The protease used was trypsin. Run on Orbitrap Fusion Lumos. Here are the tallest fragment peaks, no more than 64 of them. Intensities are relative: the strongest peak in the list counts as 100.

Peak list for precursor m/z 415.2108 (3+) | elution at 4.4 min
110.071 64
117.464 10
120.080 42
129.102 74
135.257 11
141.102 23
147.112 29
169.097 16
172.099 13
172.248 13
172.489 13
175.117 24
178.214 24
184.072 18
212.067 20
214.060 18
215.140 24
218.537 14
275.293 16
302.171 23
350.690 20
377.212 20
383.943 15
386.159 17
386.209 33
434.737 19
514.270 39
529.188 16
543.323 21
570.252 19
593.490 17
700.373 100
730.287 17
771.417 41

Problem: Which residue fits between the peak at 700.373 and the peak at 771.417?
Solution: Measured gap 71.044 versus residue mass 71.037: a match to alanine (A).

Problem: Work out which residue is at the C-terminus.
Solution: It is arginine (R).

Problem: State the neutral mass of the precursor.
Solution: Subtract 1.00728 from the m/z and multiply the result by 3: 1242.611 Da.

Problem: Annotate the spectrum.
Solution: 175.117 -> y1 | 377.212 -> y3 | 514.270 -> y4 | 700.373 -> y6 | 350.690 -> y6++ | 771.417 -> y7 | 386.209 -> y7++ | 434.737 -> y8++ | 212.067 -> b2-NH3 | 141.102 -> int PA-CO | 169.097 -> int PA | 110.071 -> imm H | 120.080 -> imm F

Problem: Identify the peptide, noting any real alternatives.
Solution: NNFPASVHTTR, high, 99%

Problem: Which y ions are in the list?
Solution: y1, y3, y4, y6, y7 and y8.

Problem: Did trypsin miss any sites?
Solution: No missed cleavages.

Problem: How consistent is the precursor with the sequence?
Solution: That is an error of 0.0 ppm, since the calculated m/z is 415.2108.

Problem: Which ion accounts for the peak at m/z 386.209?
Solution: Assignment for m/z 386.209: y7++, i.e. the last 7 residues (ASVHTTR), charge 2+.